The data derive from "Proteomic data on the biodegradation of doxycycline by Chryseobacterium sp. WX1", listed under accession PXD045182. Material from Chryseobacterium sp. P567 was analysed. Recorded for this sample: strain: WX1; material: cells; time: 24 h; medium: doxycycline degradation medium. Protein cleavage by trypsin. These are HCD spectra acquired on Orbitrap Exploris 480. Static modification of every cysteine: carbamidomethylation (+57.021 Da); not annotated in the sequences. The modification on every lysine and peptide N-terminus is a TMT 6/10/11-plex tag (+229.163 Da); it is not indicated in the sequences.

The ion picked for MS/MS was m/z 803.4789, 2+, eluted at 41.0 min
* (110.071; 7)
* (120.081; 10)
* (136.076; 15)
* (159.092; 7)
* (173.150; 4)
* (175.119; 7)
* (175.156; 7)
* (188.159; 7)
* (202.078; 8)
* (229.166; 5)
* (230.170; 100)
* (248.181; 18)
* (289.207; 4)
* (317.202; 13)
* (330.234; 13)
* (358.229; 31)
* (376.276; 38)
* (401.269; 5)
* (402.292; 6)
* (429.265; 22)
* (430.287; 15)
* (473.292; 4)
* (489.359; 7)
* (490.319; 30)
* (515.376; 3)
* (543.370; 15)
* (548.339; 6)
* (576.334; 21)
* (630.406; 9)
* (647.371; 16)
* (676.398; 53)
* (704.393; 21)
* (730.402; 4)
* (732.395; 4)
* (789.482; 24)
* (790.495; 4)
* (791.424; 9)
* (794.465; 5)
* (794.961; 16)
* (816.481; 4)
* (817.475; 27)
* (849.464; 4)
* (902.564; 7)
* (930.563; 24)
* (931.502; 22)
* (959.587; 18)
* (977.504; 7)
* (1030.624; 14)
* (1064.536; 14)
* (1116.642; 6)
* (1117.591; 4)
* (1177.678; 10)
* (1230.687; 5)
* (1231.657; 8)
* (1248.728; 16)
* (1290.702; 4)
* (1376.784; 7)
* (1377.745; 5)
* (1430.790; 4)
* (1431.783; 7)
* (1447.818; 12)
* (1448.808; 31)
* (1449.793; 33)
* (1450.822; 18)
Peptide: QAFAGLLWNK (99%)
Mods: only the fixed ones | Molecular formula: C71[13C]8H122N16[15N]2O17 | Error: -0.7 ppm | Backbone bonds with an ion: 9 of 9 | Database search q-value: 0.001 | Precursor neutral mass: 1604.943 Da | Order taken from the database: none
Identified fragments:
y1 376.28
y2 490.32
y3 676.40
y4 789.48
y5 902.56
y6 959.59
y7 1030.62
y9 1248.73
b1 358.23
b2 429.27
b3 576.33
b4 647.37
b5 704.39
b6 817.48
b7 930.56
b8 1116.64
b9 1230.69
y2-NH3 473.29
a1 330.23
a2 401.27
a3 548.34
prec-NH3 2+ 794.96
imm(F) 120.08
imm(W) 159.09
intact tag 230.17